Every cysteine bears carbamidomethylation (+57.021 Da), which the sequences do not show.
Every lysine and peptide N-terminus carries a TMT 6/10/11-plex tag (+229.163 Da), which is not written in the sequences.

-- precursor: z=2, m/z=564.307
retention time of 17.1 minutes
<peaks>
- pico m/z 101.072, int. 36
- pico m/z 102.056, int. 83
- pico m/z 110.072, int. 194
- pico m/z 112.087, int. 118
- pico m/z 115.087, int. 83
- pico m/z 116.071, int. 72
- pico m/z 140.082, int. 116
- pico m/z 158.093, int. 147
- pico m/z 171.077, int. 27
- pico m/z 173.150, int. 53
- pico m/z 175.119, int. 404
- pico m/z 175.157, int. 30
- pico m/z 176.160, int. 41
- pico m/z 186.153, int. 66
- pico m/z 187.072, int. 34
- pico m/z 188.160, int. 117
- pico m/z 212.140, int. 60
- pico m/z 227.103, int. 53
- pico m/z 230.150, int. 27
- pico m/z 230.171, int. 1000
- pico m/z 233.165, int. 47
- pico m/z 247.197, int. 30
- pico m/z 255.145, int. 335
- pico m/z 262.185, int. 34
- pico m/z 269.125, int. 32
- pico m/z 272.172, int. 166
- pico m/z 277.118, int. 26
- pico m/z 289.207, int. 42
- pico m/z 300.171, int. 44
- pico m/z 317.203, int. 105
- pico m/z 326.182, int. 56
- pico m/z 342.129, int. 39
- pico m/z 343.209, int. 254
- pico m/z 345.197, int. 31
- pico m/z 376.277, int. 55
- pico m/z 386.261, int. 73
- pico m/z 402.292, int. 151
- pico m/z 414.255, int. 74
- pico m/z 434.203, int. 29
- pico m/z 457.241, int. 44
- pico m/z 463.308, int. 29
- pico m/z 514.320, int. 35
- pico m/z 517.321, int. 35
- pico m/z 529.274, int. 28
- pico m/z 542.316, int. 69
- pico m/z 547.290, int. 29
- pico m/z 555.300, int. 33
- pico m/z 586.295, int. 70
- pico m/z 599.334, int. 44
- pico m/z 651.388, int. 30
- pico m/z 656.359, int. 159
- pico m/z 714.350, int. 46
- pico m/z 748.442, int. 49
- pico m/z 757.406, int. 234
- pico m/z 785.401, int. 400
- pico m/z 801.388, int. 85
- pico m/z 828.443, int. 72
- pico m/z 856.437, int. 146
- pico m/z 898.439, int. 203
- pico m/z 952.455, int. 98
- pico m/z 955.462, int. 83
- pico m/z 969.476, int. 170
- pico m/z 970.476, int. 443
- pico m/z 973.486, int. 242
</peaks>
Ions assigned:
230.171 whole tag
175.119 y1
785.401 b6
255.145 y2-NH3
343.209 y3
757.406 a6
272.172 y2
656.359 b5
158.093 y1-NH3
856.437 b7
112.087 Imm-R-NH3
801.388 y8
102.056 Imm-E
414.255 b2
386.261 a2
828.443 a7
586.295 y6
542.316 b3
326.182 y3-NH3
714.350 y7
599.334 b4
101.072 Imm-Q
514.320 a3
555.300 prec-H2O++
529.274 y5
First choice: PSQGGEAPR
Confidence: very high
Alternatives: none
Molecular formula: C44[13C]4H79N14[15N]O16
Calculated monoisotopic mass: 1126.5934 Da
Share of listed intensity explained: 57%
Bonds covered: 8 of 8
Source protein: Fibronectin (Fn1, P11276)
Taxon: Mus musculus
Precursor neutral mass: 1126.599 Da

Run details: This sample is of Mus musculus origin. The sample: material: skeletal muscle. Protein cleavage by trypsin. MS instrument: Q Exactive HF.